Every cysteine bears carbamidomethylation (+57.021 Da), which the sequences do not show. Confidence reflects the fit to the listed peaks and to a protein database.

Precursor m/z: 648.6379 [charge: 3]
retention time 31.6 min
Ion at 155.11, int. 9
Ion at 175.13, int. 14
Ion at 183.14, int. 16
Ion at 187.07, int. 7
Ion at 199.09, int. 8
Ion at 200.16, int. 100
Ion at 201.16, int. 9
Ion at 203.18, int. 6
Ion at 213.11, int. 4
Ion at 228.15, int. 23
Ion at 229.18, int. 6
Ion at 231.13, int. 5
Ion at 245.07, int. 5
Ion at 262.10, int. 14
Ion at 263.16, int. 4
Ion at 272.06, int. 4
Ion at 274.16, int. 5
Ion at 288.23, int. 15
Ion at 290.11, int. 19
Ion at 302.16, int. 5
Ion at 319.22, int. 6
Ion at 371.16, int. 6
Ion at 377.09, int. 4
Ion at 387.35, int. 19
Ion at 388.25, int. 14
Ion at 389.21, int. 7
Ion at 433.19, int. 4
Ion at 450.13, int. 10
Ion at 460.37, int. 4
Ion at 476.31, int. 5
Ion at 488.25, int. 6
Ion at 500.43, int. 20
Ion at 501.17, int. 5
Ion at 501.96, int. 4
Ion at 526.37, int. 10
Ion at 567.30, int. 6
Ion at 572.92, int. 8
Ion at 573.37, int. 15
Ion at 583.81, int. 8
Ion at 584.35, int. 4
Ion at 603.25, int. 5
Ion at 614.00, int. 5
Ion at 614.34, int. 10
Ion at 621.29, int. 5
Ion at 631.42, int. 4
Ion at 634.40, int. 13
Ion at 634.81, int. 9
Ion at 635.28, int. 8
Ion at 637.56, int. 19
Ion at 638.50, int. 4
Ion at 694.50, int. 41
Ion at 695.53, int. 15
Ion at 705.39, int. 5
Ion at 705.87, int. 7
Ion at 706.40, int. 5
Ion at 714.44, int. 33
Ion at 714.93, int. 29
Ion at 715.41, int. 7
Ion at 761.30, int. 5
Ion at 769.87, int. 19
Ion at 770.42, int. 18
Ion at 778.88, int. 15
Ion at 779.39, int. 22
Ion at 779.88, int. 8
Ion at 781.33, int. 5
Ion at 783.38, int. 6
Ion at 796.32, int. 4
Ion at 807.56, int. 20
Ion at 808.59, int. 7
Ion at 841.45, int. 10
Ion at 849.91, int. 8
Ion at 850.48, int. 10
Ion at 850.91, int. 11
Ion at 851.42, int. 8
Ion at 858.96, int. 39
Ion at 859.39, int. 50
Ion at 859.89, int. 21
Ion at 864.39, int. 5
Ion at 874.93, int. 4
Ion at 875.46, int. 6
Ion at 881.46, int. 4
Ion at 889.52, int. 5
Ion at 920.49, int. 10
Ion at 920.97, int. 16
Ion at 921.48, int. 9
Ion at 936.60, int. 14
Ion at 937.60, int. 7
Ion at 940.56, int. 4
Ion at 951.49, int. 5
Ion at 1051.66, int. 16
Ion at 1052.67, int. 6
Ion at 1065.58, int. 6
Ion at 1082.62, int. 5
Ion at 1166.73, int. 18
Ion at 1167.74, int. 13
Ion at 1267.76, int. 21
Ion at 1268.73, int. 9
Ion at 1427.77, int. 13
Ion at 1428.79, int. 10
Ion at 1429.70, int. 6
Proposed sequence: NLCECTDDELGHLVIR
Estimated confidence: 99%
Precursor mass error: +2.1 ppm; Explained intensity: 49%; Cleavages seen: 14 of 15; Protein: Uncharacterized protein (Nmar_1164, A9A5Q5); Position in protein: 133-148; Observed mass: 1942.892 Da; Order taken from the database: N1-L2
Assigned peaks:
ion	m/z
y(1)	175.13
a(2)	200.16
b(2)	228.15
y(2)	288.23
b(3)-NH3	371.16
y(3)	387.35
y(4)	500.43
y(9)^2	526.37
y(14)^3	573.37
y(10)^2	583.81
y(11)^2	634.40
y(5)	637.56
y(5) iso1	638.50
y(6)	694.50
y(6) iso1	695.53
y(12)^2	714.44
b(6)-NH3	761.30
y(13)^2	778.88
y(7)	807.56
y(7) iso1	808.59
y(14)^2	858.96
b(7)-H2O	875.46
y(8)	936.60
y(8) iso1	937.60
y(9)	1051.66
y(9) iso1	1052.67
y(10)	1166.73
y(10) iso1	1167.74
y(11)	1267.76
y(11) iso1	1268.73
y(12)	1427.77
y(12) iso1	1428.79

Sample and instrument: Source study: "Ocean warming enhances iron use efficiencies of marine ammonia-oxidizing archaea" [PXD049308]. The analysed material came from Nitrosopumilus maritimus SCM1. Conditions of this sample: strain: SCM1; material: whole cells; medium: trace metal clean medium with 1 mM ammonia. Peptides were produced with trypsin as the protease. Instrument for these spectra: Orbitrap Fusion. The fragment scans are low resolution (about ±0.5 m/z).